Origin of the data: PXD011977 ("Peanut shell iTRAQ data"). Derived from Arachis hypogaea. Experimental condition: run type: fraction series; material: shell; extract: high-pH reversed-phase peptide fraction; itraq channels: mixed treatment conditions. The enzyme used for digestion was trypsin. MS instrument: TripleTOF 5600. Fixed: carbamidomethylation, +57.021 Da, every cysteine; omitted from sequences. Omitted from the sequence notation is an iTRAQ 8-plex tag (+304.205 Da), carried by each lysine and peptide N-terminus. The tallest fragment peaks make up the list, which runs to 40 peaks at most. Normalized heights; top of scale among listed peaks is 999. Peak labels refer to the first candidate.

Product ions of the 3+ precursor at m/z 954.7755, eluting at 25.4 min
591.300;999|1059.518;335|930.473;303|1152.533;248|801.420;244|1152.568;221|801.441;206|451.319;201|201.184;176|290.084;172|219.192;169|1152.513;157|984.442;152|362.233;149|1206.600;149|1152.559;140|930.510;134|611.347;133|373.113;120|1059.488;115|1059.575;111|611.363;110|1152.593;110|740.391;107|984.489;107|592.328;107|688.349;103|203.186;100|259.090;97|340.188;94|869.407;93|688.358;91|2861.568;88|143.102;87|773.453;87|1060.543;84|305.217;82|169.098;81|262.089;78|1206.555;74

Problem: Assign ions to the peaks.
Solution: 451.319 is y1, 611.347 is y2, 740.391 is y3, 984.442 is y5, 1152.559 is y7, 362.233 is b1, 591.300 is b4, 688.358 is b5, 801.441 is b6, 930.473 is b7, 1059.518 is b8, 1206.600 is b9, 169.098 is internal PA, 259.090 is internal EE, 340.188 is internal PLE

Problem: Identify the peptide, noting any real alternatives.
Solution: GGGDPLEEFCETNPADEECK (0.99)

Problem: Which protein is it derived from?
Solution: Glyceraldehyde-3-phosphate dehydrogenase (Ahy_A07g034900, A0A445CD15), residues 430 to 449 (shared; other genes: 1).